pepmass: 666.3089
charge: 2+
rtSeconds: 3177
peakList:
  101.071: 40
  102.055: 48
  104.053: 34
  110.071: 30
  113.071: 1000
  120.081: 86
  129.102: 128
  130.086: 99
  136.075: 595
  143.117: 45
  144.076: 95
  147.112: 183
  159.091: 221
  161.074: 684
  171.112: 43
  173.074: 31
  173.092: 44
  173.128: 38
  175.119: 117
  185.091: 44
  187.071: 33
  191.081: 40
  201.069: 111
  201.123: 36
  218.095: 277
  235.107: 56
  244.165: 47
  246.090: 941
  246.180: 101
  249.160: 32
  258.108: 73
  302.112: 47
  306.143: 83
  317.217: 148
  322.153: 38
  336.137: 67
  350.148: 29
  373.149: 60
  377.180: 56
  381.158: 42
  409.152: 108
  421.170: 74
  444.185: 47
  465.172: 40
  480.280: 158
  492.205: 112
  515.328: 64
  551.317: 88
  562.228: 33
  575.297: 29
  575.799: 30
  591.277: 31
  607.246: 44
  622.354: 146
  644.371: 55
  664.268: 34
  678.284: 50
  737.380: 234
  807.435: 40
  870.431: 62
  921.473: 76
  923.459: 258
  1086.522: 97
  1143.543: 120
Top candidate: (cam)-MGYWDAAYAVK
Posterior probability: 80%
Could also be: M(cam)GYWDAAYAVK (confidence 10%)
The fragments leave the site open.
Protein's organism: Phaeodactylum tricornutum
What each peak is, assuming the first:
104.053  Imm-M
129.102  y1-H2O
130.086  y1-NH3
136.075  Imm-Y
143.117  int AV-CO
147.112  y1
159.091  Imm-W
161.074  a1
171.112  int AV
187.071  int DA
218.095  a2
235.107  int AY
246.090  b2
246.180  y2
258.108  int DAA
302.112  int WD
306.143  int AAY
317.217  y3
322.153  int YW-CO
350.148  int YW
373.149  int WDA
377.180  int AAYA
381.158  a3
409.152  b3
421.170  int DAAY
444.185  int WDAA
465.172  int YWD
480.280  y4
551.317  y5
622.354  y6
737.380  y7
923.459  y8
1086.522  y9
1143.543  y10

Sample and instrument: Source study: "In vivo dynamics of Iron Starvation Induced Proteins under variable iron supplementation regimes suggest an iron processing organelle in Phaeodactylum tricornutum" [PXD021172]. Source organism: Phaeodactylum tricornutum. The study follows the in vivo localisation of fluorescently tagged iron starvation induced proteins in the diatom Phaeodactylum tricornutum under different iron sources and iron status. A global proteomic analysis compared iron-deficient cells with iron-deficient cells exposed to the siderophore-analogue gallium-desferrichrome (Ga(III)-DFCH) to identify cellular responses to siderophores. Sample details: material: cells. Proteolysis: trypsin. What were the spectra measured on? Q Exactive Plus.